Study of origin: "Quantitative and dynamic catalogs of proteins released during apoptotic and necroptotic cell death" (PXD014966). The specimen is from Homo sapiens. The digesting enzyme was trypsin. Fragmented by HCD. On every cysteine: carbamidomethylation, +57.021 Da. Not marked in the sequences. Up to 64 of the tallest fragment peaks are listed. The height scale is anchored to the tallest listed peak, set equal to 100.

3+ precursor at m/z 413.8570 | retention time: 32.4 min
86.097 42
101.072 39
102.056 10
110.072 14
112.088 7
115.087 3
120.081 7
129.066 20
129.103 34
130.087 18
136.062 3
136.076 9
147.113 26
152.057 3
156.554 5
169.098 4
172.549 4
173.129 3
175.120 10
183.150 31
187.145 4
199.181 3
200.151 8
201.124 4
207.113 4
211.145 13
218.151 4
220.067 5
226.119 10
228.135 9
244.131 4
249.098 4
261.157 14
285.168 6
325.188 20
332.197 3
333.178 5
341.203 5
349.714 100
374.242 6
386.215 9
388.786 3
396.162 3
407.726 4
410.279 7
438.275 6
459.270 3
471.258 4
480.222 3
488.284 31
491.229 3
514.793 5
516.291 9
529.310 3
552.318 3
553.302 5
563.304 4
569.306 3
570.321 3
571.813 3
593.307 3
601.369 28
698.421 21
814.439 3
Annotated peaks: no ion series assigned
Candidate sequences: no reliable match
Observed mass: 1238.549 Da